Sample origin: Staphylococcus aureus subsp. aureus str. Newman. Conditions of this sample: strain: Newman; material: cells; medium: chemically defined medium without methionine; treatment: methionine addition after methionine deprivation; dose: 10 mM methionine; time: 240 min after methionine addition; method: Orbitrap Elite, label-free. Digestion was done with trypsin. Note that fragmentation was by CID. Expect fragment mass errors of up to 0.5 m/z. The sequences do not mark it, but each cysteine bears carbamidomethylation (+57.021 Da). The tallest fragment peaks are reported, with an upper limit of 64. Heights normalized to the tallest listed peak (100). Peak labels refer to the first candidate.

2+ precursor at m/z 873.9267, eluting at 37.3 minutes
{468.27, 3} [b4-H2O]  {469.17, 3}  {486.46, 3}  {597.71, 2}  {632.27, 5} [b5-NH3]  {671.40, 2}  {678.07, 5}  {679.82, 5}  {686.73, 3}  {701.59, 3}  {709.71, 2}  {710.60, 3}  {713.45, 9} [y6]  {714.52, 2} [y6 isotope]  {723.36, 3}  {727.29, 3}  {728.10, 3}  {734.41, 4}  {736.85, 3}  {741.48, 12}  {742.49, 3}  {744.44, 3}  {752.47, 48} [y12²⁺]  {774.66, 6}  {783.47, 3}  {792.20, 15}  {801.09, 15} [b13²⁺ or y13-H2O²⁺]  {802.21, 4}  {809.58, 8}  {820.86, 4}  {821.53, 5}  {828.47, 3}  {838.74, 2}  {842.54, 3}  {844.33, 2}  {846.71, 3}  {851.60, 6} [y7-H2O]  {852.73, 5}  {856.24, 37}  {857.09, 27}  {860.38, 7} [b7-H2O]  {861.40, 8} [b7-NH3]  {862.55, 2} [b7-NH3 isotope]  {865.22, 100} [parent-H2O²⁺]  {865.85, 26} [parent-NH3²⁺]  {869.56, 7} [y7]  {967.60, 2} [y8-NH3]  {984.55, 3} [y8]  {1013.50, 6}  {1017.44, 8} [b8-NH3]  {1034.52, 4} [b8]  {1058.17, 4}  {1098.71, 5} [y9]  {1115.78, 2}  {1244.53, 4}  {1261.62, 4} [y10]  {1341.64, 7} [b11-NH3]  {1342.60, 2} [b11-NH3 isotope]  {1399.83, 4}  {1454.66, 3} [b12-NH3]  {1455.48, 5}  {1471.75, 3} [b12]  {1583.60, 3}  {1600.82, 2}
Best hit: QDNQYNDRPLNIEK (near certain)
PTMs: none; Formula: C73H115N23O27; Share of listed intensity explained: 56%; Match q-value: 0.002; Order not fixed by the main ion series: Q1-D2, N3-Q4, P9-I12, E13-K14